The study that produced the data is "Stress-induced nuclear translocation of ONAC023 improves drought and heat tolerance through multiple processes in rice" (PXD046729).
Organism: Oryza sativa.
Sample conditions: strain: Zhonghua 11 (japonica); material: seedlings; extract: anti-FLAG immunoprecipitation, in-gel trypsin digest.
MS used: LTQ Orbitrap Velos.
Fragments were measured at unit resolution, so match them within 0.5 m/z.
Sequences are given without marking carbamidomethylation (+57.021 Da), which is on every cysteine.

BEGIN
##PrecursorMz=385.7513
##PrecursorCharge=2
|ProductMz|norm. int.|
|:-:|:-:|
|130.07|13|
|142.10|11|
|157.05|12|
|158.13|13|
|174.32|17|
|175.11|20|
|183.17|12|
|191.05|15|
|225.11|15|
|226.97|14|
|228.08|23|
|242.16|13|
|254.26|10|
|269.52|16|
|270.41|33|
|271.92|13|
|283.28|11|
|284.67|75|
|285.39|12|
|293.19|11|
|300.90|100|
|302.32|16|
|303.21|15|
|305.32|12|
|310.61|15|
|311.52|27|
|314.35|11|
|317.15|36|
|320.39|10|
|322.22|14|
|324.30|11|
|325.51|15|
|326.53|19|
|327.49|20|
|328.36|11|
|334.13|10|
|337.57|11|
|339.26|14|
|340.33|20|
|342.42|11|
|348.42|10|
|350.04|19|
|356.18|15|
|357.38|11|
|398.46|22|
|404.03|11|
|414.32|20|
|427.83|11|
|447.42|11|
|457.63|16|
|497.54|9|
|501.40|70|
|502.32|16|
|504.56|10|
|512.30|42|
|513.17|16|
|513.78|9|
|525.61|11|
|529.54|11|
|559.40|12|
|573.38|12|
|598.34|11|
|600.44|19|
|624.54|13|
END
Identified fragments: y1 175.11 | a2 242.16 | b2 270.41 | y6^2+ 300.90 | y3 317.15 | b3-NH3 324.30 | y5 501.40 | y5 iso1 502.32 | y6 600.44
Best candidate: K[+42.0106]VALAAR
Match confidence: 0.90
Precursor mass error: +9.1 ppm
Matched intensity: 27%
Backbone bonds with an ion: 4 of 6
Order taken from the database: A3-L4